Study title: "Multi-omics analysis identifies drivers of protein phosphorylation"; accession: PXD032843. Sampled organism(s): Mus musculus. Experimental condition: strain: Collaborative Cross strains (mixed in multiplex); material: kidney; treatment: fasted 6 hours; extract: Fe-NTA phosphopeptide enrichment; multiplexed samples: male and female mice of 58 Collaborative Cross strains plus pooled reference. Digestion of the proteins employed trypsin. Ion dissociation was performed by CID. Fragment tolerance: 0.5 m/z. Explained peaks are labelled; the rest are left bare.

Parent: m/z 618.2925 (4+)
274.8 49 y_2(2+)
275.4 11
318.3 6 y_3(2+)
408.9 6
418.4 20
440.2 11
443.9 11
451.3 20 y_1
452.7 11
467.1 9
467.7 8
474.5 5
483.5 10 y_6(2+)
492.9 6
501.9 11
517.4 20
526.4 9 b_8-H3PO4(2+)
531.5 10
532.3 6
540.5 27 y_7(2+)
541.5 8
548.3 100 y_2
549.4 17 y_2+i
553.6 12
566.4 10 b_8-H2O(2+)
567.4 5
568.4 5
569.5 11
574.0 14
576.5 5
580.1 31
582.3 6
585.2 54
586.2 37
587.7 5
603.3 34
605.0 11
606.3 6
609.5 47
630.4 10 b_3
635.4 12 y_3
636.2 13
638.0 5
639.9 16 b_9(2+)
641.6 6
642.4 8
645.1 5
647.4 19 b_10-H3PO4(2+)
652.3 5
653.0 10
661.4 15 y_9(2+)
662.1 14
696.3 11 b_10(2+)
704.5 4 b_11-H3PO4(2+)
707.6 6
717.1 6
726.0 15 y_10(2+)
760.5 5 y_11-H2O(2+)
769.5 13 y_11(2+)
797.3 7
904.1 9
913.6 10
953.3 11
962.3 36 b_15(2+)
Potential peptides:
* [TMTpro]-SAS[Phospho]SDTSEELNSQDSPK[TMTpro], 40%
* [TMTpro]-SASS[Phospho]DTSEELNSQDSPK[TMTpro], 30%
* [TMTpro]-S[Phospho]ASSDTSEELNSQDSPK[TMTpro], 15%
* [TMTpro]-SASSDT[Phospho]SEELNSQDSPK[TMTpro], 5%
The doubt is over which residue is modified.
Measured neutral mass: 2469.141 Da